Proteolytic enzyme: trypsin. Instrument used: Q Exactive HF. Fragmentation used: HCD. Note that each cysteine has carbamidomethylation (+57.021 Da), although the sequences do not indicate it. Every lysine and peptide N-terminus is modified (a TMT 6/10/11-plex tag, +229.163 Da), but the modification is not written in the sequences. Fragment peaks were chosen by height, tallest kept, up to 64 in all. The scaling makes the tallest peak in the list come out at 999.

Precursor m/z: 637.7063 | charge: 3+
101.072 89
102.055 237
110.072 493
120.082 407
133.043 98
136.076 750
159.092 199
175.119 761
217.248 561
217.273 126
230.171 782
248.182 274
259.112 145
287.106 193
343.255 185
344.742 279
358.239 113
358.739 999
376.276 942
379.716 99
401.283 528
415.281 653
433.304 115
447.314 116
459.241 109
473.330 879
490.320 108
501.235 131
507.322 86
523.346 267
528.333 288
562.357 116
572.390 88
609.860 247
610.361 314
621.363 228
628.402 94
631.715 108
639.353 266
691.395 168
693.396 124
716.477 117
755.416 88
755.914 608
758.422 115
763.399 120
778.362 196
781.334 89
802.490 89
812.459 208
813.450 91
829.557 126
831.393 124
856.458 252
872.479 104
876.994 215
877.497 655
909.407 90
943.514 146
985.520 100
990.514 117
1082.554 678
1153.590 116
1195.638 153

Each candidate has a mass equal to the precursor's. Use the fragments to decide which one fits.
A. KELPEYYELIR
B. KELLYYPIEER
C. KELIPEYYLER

KELPEYYELIR, listed as A.

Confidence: 99%
Identified fragments: 102.055 = imm E | 136.076 = imm Y | 175.119 = y1 | 230.171 = tag ion | 358.739 = b2++ | 401.283 = y3 | 415.281 = b3++ | 528.333 = b5++ | 609.860 = b6++ | 610.361 = b6++ iso1 | 691.395 = b7++ | 693.396 = y5 | 716.477 = b2 | 755.914 = b8++ | 812.459 = b9++ | 829.557 = b3 | 856.458 = y6 | 1082.554 = y8 | 1195.638 = y9